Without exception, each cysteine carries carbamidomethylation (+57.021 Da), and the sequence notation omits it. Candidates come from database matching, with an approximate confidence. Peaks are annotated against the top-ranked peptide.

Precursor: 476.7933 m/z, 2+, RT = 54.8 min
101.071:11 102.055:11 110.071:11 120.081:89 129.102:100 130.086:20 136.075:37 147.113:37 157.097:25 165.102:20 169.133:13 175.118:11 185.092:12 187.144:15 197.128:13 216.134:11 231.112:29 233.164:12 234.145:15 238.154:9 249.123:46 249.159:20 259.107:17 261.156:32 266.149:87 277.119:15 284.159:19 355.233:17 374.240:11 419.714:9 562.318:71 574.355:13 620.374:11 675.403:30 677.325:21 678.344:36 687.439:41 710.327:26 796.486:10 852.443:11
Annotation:
147.113 y(1) +K
234.145 y(2) +S
574.355 y(5) +LQV
687.439 y(6) +I
266.149 b(3) +S(-h2o)PV
620.374 b(6) +ILQ
129.102 y(1)-H2O
130.086 y(1)-NH3
216.134 y(2)-H2O
238.154 a(3)
355.233 int(ILQ)
101.071 immonium Q
Plausible peptides:
#1 S(-h2o)PVILQVSK (40%)
Measured neutral mass: 951.572 Da

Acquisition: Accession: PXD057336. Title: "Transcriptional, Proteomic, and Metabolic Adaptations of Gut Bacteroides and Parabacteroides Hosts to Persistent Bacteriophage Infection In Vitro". The study asks how gut Bacteroides and Parabacteroides hosts adapt to persistent phage infection (crAss-like and other phages), allowing phage and host to coexist. Four phage-host pairs were serially co-cultured with phage, or without phage as controls, for 5 days in FAB medium, with 4 biological replicates each. Cell pellets and culture supernatants were collected at mid-log phase on day 5 for proteomics. Protein digestion was performed with trypsin. These are HCD spectra acquired on Orbitrap Exploris 480.